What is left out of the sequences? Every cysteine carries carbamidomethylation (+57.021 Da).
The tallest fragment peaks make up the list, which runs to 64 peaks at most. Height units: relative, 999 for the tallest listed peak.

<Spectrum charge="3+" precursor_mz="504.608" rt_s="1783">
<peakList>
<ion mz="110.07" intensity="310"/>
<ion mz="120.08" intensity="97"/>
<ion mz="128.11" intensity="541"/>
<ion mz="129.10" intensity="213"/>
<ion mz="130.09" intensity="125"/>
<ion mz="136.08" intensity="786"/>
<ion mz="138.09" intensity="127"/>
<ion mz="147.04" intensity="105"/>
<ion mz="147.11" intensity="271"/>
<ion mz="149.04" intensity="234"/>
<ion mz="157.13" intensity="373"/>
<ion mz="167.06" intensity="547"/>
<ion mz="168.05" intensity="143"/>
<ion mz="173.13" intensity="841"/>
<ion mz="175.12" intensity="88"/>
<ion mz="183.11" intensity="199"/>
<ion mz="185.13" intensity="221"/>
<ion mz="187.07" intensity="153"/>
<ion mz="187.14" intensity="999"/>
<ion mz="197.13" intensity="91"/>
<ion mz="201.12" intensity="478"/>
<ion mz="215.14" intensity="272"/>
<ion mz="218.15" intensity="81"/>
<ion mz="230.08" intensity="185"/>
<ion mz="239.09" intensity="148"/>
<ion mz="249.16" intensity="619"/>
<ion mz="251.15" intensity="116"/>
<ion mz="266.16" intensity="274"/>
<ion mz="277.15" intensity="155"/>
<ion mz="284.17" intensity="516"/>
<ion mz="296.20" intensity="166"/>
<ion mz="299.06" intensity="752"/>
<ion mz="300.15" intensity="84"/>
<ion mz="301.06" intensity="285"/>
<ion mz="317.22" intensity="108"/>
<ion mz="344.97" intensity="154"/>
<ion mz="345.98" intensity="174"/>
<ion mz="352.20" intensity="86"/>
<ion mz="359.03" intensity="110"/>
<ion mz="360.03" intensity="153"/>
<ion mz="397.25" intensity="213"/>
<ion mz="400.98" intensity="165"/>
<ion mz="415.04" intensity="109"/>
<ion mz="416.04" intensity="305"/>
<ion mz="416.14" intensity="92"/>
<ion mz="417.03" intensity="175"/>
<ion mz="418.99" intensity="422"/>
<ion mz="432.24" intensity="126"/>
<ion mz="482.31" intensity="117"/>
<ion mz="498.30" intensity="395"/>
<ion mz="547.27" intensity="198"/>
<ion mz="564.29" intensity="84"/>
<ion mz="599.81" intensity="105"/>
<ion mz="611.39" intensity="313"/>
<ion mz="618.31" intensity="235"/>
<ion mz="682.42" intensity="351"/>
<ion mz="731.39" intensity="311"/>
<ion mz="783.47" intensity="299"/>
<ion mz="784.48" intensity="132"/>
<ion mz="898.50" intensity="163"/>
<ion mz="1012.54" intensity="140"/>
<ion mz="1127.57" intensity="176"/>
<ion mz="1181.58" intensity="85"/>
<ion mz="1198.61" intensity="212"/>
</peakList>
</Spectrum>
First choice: VTIADNDTALTLHK
How sure: 99%
Monoisotopic mass: 1510.7991 Da
Share of listed intensity explained: 38%
Bonds covered: 12 of 13
Precursor neutral mass: 1510.802 Da
Ions assigned: y1 147.11; y2 284.17; y3 397.25; y4 498.30; y5 611.39; y6 682.42; y7 783.47; y8 898.50; y9 1012.54; y10 1127.57; y10 2+ 564.29; y11 1198.61; y11 2+ 599.81; b2 201.12; y1-H2O 129.10; y1-NH3 130.09; y2-H2O 266.16; y11-NH3 1181.58; b2-H2O 183.11; b3-H2O 296.20; a2 173.13; internal IAD 300.15; internal TLH 352.20; internal ADND 416.14; immonium H 110.07

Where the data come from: Protease used: trypsin. The instrument was Q Exactive, and the fragmentation method was HCD.